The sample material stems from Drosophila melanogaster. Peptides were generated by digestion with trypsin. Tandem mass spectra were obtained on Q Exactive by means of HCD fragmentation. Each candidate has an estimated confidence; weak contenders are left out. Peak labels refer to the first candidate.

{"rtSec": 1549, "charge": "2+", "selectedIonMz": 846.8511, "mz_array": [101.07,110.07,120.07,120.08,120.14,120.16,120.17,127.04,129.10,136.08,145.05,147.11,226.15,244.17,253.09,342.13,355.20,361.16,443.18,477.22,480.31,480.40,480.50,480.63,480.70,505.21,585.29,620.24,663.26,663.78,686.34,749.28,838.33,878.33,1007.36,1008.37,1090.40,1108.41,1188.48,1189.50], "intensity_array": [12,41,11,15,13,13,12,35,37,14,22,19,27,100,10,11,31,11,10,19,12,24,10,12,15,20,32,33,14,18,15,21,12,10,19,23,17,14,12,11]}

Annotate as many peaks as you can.
m/z 147.11: y1 +K
m/z 244.17: y2 +P
m/z 585.29: y5 +PDE
m/z 686.34: y6 +T
m/z 1188.48: y10
m/z 505.21: b4
m/z 620.24: b5 +D
m/z 749.28: b6 +E
m/z 878.33: b7 +E
m/z 1007.36: b8 +E
m/z 1108.41: b9 +T
m/z 129.10: y1-H2O
m/z 226.15: y2-H2O
m/z 355.20: y3-H2O
m/z 1090.40: b9-H2O
m/z 477.22: a4
m/z 838.33: parent-NH3^2+
m/z 253.09: internal HD
m/z 342.13: internal PDE
m/z 443.18: internal ETPD
m/z 101.07: imm(Q)
m/z 110.07: imm(H)
m/z 1008.37: b8 isotope

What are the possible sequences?
* [Gln->pyro-Glu]-QQQHDEEETPDEPK	0.99

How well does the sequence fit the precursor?
Error in ppm: -2.0 (calculated m/z 846.8528).